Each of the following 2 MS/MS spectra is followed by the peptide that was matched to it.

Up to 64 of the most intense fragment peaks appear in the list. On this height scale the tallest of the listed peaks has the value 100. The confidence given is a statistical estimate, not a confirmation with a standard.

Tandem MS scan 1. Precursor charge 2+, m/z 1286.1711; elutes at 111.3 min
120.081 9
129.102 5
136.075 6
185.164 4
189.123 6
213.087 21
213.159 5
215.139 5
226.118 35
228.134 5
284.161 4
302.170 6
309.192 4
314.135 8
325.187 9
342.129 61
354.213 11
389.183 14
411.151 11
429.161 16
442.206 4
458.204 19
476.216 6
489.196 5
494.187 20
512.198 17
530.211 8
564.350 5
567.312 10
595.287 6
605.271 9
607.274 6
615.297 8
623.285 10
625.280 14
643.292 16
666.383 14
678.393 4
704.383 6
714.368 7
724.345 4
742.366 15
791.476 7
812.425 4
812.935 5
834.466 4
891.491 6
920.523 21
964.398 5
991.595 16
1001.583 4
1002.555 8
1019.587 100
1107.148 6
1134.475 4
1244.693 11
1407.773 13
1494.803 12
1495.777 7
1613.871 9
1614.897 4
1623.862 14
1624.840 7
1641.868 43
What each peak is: 120.081 -> imm. F, 136.075 -> imm. Y, 189.123 -> y2, 226.118 -> int GPA, 284.161 -> int STL-H2O, 302.170 -> int STL, 325.187 -> int PLN, 342.129 -> int PDE, 354.213 -> b4, 389.183 -> int PQY, 429.161 -> int PDES, 476.216 -> int PQYS, 489.196 -> int FPDE, 530.211 -> int PDEST, 564.350 -> b6, 567.312 -> int PLNLE, 623.285 -> int PQYSF, 643.292 -> int PDESTL, 666.383 -> int PLNLEV, 678.393 -> b7, 704.383 -> b13 2+, 791.476 -> b8, 812.425 -> b15-H2O 2+, 920.523 -> b9, 991.595 -> a10, 1001.583 -> b10-H2O, 1002.555 -> b10-NH3, 1019.587 -> b10, 1244.693 -> b12, 1407.773 -> b13, 1494.803 -> b14, 1613.871 -> a15, 1623.862 -> b15-H2O, 1624.840 -> b15-NH3, 1641.868 -> b15
Sequences that fit:
1. KGPAPLNLEVPQYSFPDESTLVIG, 0.90
Mass error: +0.3 ppm
Bonds covered: 11 of 23
Stretches of unproven order: K1-A4, P5-L6, P11-Q12, P16-V22, I23-G24

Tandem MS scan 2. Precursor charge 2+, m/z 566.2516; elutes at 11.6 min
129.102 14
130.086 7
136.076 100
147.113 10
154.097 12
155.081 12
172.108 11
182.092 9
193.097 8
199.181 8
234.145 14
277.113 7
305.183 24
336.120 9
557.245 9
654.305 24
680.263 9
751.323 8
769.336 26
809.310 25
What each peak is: 129.102 -> y1-H2O, 130.086 -> y1-NH3, 136.076 -> imm. Y, 147.113 -> y1, 172.108 -> a2, 182.092 -> b2-H2O, 234.145 -> y2, 305.183 -> y3, 336.120 -> int YDG, 557.245 -> precursor-H2O 2+, 654.305 -> y6, 680.263 -> b6-H2O, 751.323 -> y7-H2O, 769.336 -> y7, 809.310 -> b7-H2O
Sequences that fit:
1. QAYDGYEASK, 0.95
Mass error: +0.6 ppm
Bonds covered: 5 of 9
Stretches of unproven order: Q1-Y3, G5-E7

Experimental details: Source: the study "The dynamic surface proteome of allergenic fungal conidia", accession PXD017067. Enzyme: trypsin. The measurements were made on Q Exactive.